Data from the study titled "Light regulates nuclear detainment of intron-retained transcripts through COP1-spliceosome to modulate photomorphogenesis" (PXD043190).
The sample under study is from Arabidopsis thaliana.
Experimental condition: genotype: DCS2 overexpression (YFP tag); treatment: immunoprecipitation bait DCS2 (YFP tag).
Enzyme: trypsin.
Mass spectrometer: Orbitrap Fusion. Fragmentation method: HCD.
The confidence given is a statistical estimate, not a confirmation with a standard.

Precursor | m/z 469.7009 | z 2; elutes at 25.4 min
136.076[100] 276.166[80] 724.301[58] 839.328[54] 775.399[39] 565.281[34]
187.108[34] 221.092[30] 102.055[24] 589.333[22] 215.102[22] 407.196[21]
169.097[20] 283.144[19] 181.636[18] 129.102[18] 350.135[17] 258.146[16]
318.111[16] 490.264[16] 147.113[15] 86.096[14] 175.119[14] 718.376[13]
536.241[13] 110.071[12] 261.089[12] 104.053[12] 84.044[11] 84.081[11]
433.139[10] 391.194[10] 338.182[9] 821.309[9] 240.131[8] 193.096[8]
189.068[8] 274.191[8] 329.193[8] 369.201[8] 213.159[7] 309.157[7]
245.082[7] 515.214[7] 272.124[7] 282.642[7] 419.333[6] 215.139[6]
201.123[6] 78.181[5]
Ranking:
1) VDGMEMEK, probability 99%
Error: -1.3 ppm; Bonds covered: 6 of 7; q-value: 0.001; Measured neutral mass: 937.387 Da
Explained peaks: 147.11 y1+ | 407.20 y3+ | 536.24 y4+ | 724.30 y6+ | 839.33 y7+ | 215.10 b2+ | 272.12 b3+ | 129.10 y1-H2O+ | 258.15 y2-H2O+ | 187.11 a2+ | 318.11 internal GME | 433.14 internal DGME | 84.04 imm E-H2O | 84.08 imm K-NH3 | 102.06 imm E | 104.05 imm M